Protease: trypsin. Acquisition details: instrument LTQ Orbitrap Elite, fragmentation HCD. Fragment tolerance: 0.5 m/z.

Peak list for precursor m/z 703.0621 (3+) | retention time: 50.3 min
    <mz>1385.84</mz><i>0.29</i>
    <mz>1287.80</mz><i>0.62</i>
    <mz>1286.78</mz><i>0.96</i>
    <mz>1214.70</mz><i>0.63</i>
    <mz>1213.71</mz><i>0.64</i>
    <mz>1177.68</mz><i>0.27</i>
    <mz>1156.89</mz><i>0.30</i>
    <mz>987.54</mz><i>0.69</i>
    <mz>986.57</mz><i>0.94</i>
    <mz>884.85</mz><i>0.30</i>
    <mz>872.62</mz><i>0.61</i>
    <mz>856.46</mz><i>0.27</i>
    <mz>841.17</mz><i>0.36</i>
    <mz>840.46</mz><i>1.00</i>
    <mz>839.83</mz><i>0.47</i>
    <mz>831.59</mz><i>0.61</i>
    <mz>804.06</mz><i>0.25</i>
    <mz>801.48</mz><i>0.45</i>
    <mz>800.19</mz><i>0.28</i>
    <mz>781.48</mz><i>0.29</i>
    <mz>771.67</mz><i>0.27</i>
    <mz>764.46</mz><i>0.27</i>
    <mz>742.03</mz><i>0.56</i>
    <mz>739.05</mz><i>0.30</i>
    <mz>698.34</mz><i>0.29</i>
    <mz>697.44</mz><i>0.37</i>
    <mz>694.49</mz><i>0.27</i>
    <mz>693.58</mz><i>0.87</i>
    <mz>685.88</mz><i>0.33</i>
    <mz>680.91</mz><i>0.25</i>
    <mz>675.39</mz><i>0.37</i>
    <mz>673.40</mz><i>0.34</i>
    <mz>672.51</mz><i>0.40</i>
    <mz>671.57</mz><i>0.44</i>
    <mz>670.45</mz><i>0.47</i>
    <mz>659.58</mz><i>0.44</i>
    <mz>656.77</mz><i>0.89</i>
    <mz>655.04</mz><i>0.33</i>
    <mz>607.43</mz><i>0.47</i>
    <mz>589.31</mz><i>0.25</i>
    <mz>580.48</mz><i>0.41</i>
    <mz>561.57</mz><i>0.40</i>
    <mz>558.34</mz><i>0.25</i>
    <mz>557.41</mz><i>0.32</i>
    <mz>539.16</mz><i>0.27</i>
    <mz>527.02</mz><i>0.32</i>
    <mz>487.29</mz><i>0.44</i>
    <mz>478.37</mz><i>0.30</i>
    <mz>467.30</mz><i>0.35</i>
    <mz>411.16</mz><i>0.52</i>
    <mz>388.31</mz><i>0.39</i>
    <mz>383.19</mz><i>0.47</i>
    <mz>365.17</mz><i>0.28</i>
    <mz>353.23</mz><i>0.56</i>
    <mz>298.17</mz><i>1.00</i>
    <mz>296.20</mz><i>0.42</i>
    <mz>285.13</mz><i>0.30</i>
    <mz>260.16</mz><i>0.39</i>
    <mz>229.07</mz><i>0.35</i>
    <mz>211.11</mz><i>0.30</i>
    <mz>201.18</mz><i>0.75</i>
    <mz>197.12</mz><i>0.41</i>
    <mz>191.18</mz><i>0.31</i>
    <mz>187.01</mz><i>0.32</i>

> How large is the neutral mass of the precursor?
It comes to 2106.164 Da, via (m/z − 1.00728) × 3.

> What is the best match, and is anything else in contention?
- EVSIPVVGIGGINAENAVQLK, firm

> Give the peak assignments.
260.16 [y(2)+ +LK]; 388.31 [y(3)+ +Q]; 487.29 [y(4)+ +V]; 801.48 [y(7)+ +ENA]; 872.62 [y(8)+ +A]; 986.57 [y(9)+ +N]; 1213.71 [y(12)+ +GGI]; 742.03 [y(15)++ +VGI]; 840.46 [y(17)++ +PV]; 229.07 [b(2)+ +EV]; 781.48 [b(8)+]; 561.57 [b(12)++]; 211.11 [b(2)-H2O+]; 298.17 [b(3)-H2O+]; 764.46 [b(8)-NH3+]; 467.30 [b(10)-H2O++]; 201.18 [a(2)+]; 607.43 [y(12)++ or b(6)-H2O+]; 697.44 [parent-H2O+++]; 987.54 [y(9)+ isotope]

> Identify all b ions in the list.
b2, b8 and b12.

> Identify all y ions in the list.
y2, y3, y4, y7, y8, y9, y12, y15 and y17.